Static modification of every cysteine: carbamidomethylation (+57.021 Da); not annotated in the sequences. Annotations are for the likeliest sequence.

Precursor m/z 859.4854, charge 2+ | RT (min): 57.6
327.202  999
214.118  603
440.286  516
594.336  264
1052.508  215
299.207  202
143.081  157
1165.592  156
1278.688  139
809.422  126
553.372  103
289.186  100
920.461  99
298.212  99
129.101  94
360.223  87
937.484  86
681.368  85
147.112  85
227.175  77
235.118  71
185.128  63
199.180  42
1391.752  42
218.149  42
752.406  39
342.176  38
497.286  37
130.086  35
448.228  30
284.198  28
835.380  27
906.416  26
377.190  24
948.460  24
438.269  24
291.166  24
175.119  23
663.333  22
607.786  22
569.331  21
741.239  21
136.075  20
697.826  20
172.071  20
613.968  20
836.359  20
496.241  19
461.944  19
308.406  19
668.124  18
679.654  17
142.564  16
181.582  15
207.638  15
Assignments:
147.112 → y1 +K
218.149 → y2 +A
289.186 → y3 +A
360.223 → y4 +A
497.286 → y5 +H
594.336 → y6 +P
681.368 → y7 +S
752.406 → y8 +A
809.422 → y9 +G
937.484 → y10 +Q
1052.508 → y11 +D
1165.592 → y12 +L
1278.688 → y13 +L
1391.752 → y14 +L
143.081 → b1 +[Carbamyl]-V
214.118 → b2 +A
327.202 → b3 +L
440.286 → b4 +L
553.372 → b5 +L
129.101 → y1-H2O
130.086 → y1-NH3
920.461 → y10-NH3
299.207 → a3
185.128 → int AL
199.180 → int LL-CO
227.175 → int LL
235.118 → int PH
298.212 → int ALL
377.190 → int PHAA
448.228 → int PHAAA
Putative peptide: [Carbamyl]-VALLLLDQGASPHAAAK 0.99
Mods: carbamylation on the N-terminus; Chemical formula: C76H128N22O23; Calculated mass: 1716.9523 Da; Matched intensity: 90%; Bonds covered: 16 of 16; From protein: Ankyrin-3 (ANK3, Q12955)

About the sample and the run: The sample under study is from Homo sapiens. Recorded for this sample: material: lung tissue; clinical group: lung squamous cell carcinoma tumor; method: label-free LC-MS/MS, Q Exactive, basic reversed-phase fractionation; fraction: bRPLC fraction 11. The protease here was trypsin. Acquired with HCD fragmentation.